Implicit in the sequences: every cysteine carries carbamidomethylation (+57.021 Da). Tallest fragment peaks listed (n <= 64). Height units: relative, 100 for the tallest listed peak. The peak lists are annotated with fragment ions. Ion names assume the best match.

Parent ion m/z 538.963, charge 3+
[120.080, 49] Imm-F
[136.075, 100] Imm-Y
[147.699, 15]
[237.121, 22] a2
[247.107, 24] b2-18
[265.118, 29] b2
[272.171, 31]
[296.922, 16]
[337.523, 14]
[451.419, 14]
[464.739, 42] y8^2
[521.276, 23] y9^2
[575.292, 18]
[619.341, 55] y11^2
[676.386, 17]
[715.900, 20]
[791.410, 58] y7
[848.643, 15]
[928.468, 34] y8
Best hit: YTLPVIHGFIGQNR
Certainty: high, 90%
Mods: none | Molecular formula: C75H115N21O19 | Monoisotopic mass: 1613.8678 Da | Intensity explained: 73% | Bond coverage: 5 of 13 | Protein match: Phosphatidylinositol-3-phosphatase SAC1 (sacm-1l, Q93641) | Organism: Caenorhabditis elegans | Precursor neutral mass: 1613.867 Da | Order taken from the database: Y1-T2, P4-V5, G8-R14

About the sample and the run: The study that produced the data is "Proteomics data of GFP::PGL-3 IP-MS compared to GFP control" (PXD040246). Species sampled: Caenorhabditis elegans. Sample conditions: material: embryos; treatment: heat stress (26 °C); extract: GFP-Trap immunoprecipitation. Proteolysis: trypsin. Acquired on Orbitrap Exploris 480 with HCD.